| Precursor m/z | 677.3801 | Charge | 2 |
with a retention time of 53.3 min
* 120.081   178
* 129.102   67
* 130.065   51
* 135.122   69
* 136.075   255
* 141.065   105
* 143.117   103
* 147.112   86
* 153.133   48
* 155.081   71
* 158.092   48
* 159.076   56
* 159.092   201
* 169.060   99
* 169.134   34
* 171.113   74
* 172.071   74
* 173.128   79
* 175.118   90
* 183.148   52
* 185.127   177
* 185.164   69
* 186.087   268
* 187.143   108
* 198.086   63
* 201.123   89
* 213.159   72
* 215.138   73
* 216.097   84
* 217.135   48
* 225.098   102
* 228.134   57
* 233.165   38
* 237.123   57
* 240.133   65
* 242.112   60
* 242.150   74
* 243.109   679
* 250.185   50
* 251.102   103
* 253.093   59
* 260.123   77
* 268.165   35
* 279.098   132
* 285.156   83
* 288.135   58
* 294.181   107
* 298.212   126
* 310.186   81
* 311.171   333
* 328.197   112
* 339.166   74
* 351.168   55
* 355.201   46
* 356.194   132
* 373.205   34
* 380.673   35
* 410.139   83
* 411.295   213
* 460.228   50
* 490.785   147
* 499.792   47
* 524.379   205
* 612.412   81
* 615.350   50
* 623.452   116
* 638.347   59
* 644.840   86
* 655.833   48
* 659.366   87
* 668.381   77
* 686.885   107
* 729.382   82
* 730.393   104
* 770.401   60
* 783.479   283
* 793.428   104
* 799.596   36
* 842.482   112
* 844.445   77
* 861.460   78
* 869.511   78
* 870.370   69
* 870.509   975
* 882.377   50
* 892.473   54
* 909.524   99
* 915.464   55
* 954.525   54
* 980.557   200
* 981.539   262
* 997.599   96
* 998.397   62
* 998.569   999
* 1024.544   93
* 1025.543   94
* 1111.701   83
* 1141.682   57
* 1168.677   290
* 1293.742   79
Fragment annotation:
* 143.117 = GL-CO internal
* 158.092 = a2
* 169.060 = b2-NH3
* 171.113 = GL internal
* 172.071 = NG internal
* 185.127 = y1
* 185.164 = VI-CO internal
* 186.087 = b2
* 198.086 = QS-H2O internal
* 213.159 = VI internal
* 216.097 = QS internal
* 225.098 = b3-H2O
* 242.150 = LQ internal
* 243.109 = b3
* 285.156 = NGL internal
* 298.212 = y2
* 328.197 = a4
* 339.166 = b4-NH3
* 356.194 = b4
* 411.295 = y3
* 460.228 = SC(+57.02)VI internal
* 490.785 = y8-H2O^2+
* 499.792 = y8^2+
* 524.379 = y4
* 623.452 = y5
* 668.381 = precursor-H2O^2+
* 783.479 = y6
* 870.509 = y7
* 980.557 = y8-H2O
* 981.539 = y8-NH3
* 998.569 = y8
* 1168.677 = y10
Peptide candidates:
1. ANGLQSC(+57.02)VIIIR(+10.01) (0.99)
PTMs: carbamidomethylation on C7 and a heavy SILAC label on R12
Calculated monoisotopic mass: 1352.7474 Da
Share of listed intensity explained: 54%
Bonds covered: 10 of 11
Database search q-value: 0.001
Observed mass: 1352.746 Da
Stretches of unproven order: A1-N2

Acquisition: The sample was obtained from Homo sapiens. The sample: material: kidney cells; treatment: proteasome inhibitor MG132; dose: 1 mM; time: 16 hours; medium: SILAC DMEM with 10% dialyzed fetal bovine serum; extract: K-ε-GG ubiquitin remnant peptide enrichment; method: SILAC (heavy Arg10/Lys6 vs light), Orbitrap Elite; silac mix: ASB11 overexpression (heavy) vs empty vector (light). Proteins were digested with trypsin. Fragmentation | HCD.